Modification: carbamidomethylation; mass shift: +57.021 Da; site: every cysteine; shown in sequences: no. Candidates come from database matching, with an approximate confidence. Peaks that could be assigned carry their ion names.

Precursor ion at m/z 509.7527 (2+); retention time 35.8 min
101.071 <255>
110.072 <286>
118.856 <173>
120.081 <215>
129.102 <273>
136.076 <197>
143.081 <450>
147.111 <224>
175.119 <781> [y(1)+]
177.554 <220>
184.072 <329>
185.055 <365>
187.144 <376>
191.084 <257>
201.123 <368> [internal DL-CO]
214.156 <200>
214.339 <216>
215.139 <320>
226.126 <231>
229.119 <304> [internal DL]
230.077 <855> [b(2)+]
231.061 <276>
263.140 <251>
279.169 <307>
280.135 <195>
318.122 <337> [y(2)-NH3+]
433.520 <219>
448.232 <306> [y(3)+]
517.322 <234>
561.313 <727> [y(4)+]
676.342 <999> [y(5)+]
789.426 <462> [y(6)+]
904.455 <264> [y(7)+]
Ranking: {"NDLDLICR": "99%"}
Modified residues: only the fixed ones
Elemental formula: C41H71N13O15S
Monoisotopic mass: 1017.4913 Da
Measured neutral mass: 1017.491 Da

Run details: The biological material was derived from Oryza sativa. Conditions of this sample: material: etiolated seedlings; treatment: ethylene; dose: 10 μL/L; time: 8 h ethylene, 2-day-old seedlings; extract: GFP-Trap immunoprecipitation. Protein cleavage by trypsin. Data acquired on Q Exactive.